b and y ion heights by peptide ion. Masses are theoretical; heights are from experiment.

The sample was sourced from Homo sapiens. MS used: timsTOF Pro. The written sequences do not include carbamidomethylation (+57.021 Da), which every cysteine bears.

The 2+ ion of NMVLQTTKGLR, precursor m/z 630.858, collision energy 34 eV
473.319  100 "y4",
246.091  91 "b2",
803.473  86 "y7",
345.159  61 "b3",
574.367  54 "y5",
916.557  49 "y8",
675.415  47 "y6",
1015.626  32 "y9",
1146.666  21 "y10"

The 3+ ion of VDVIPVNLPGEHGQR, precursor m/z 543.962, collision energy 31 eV
780.375  100 "y7",
504.254  42 "y9^2",
602.315  40 "y11^2",
497.258  31 "y4",
390.691  26 "y7^2",
314.171  26 "b3",
427.255  25 "b4",
1007.502  25 "y9",
553.789  22 "y10^2",
658.857  21 "y12^2",
683.322  21 "y6",
215.103  21 "b2",
360.199  20 "y3",
728.383  19 "b14^2",
893.459  18 "y8",
1106.570  11 "y10",
626.300  8 "y5",
1203.623  7 "y11"

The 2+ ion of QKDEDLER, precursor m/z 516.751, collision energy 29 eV
661.315  100 "y5",
776.342  89 "y6",
417.246  75 "y3",
904.437  74 "y7",
532.273  72 "y4"

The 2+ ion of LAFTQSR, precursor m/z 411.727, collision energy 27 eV
638.326  100 "y5",
491.257  76 "y4",
709.363  69 "y6",
390.210  61 "y3",
262.151  11 "y2"

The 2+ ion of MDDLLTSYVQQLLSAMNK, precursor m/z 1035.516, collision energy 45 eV
463.233  100 "y4",
1166.540  86 "b10",
1381.714  80 "y12",
475.186  74 "b4",
904.492  71 "y8",
588.270  69 "b5",
663.349  64 "y6",
939.413  60 "b8",
550.265  55 "y5",
1131.619  53 "y10",
1032.551  47 "y9",
362.102  44 "b3",
776.433  44 "y7",
1482.762  41 "y13",
392.196  40 "y3",
689.317  39 "b6",
1294.682  18 "y11"

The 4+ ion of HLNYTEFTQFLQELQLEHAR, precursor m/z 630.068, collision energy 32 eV
503.735  100 "b8^2",
562.296  93 "y9^2",
365.193  88 "b3",
995.505  85 "y16^2",
625.342  83 "y5",
629.304  80 "b5",
1236.670  77 "y10",
756.402  74 "y12^2",
806.926  74 "y13^2",
944.981  69 "y15^2",
692.373  68 "y11^2",
753.400  65 "y6",
758.347  64 "b6",
383.215  64 "y3",
880.460  62 "y14^2",
512.258  55 "y4",
995.527  55 "y8",
1123.585  47 "y9",
905.415  44 "b7",
528.257  43 "b4",
1134.521  38 "b9",
1006.463  22 "b8",
866.484  15 "y7",
618.838  7 "y10^2"

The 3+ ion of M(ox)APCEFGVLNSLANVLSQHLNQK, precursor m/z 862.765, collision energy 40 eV
502.298  100 "y4",
389.214  70 "y3",
854.448  70 "y7",
967.532  69 "y8",
384.212  68 "y6^2",
767.416  63 "y6",
626.344  55 "y11^2",
783.423  54 "y14^2",
682.886  51 "y12^2",
918.010  49 "y17^2",
1099.540  47 "b20^2",
752.274  46 "b6",
889.500  46 "y16^2",
726.402  45 "y13^2",
991.545  44 "y18^2",
1066.600  42 "y9",
1184.608  41 "y21^2",
839.965  39 "y15^2",
639.357  38 "y5",
1021.448  38 "b9",
1180.643  34 "y10",
1222.523  33 "b11",
1042.998  32 "b19^2",
590.825  31 "y10^2",
476.163  28 "b4",
809.296  28 "b7",
908.364  25 "b8",
484.270  22 "y8^2",
1251.680  22 "y11",
1364.765  7 "y12"

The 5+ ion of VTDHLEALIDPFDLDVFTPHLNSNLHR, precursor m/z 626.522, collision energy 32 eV
668.349  100 "y11^2",
495.765  67 "y8^2",
889.453  67 "y15^2",
1335.692  49 "y11",
544.291  45 "y9^2",
1087.576  43 "y9",
740.380  42 "y6",
992.541  42 "b9",
962.987  39 "y16^2",
717.884  39 "y12^2",
1188.623  39 "y10",
775.397  37 "y13^2",
695.336  35 "b6",
766.373  34 "b7",
626.337  31 "y5",
831.939  31 "y14^2",
853.464  29 "y7",
879.457  28 "b8",
453.209  24 "b4",
566.293  18 "b5",
1107.568  4 "b10"

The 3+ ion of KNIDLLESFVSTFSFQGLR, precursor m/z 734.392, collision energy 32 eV
478.253  100 "y8^2",
620.352  86 "y5",
521.769  80 "y9^2",
1042.532  65 "y9",
826.467  64 "b7",
580.322  64 "b10^2",
473.283  62 "y4",
707.383  62 "y6",
471.256  56 "b4",
584.340  53 "b5",
697.424  46 "b6",
854.452  45 "y7",
913.499  36 "b8",
955.500  33 "y8",
1141.600  31 "y10",
1060.567  28 "b9"

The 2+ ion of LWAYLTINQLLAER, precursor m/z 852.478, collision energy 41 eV
601.367  100 "y5",
843.468  80 "y7",
371.208  60 "b3",
1170.684  55 "y10",
1057.600  43 "y9",
300.171  39 "b2",
748.403  38 "b6",
729.425  38 "y6",
956.552  37 "y8",
304.162  32 "y2",
375.199  31 "y3",
861.487  31 "b7",
534.271  25 "b4",
488.283  23 "y4",
1404.785  22 "y12",
647.355  18 "b5",
1333.747  10 "y11"